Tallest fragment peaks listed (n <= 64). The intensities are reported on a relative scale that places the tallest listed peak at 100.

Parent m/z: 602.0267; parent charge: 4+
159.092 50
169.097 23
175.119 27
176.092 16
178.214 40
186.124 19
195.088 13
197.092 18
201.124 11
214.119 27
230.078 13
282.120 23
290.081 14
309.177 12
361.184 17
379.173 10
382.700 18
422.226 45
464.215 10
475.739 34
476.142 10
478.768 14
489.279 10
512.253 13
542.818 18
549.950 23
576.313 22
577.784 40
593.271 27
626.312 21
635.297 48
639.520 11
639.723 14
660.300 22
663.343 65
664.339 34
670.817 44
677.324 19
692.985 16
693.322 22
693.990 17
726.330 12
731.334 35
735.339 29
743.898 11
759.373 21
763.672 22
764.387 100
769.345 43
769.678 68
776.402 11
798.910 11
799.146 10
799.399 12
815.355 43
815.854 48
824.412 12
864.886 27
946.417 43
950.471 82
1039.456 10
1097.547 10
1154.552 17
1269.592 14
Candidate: VNDGKYVC(cam)EADGFWTSSKGER
Certainty: high
Could also be: none
Modifications: carbamidomethylation on C8
Error: +1.0 ppm
Backbone bonds with an ion: 18 of 20
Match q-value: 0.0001
Observed mass: 2404.078 Da
Residues the ladder does not order: G4-K5, G19-E20
Annotated peaks: Imm-W 159.09, y1 175.12, a2 186.12, b2-NH3 197.09, b2 214.12, int(ND) 230.08, int(C(cam)E) 290.08, y3 361.18, y7²⁺ 382.70, int(DGKY) 464.22, y8²⁺ 475.74, int(C(cam)EAD) 476.14, y4 489.28, y5 576.31, y10²⁺ 577.78, y11²⁺ 635.30, b6-NH3 660.30, y6 663.34, y12²⁺ 670.82, b6 677.32, y18³⁺ 692.99, y18³⁺ 13C 693.32, y13-H2O²⁺ 726.33, y19³⁺ 731.33, y13²⁺ 735.34, b7-NH3 759.37, y7 764.39, y20³⁺ 769.35, y20³⁺ 13C 769.68, b7 776.40, y14²⁺ 815.36, y14²⁺ 13C 815.85, y15²⁺ 864.89, y16²⁺ 946.42, y8 950.47, y9 1097.55, y10 1154.55, y11 1269.59

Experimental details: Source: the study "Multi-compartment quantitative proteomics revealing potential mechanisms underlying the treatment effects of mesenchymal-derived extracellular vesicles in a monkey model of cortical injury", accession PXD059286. This one is from Macaca mulatta. Conditions of this sample: material: depleted plasma; health: cortical injury of primary motor cortex; time: 14 days after injury (before second infusion). Protease for the digest: trypsin. Spectra were acquired by HCD fragmentation; the instrument was Orbitrap Fusion Lumos.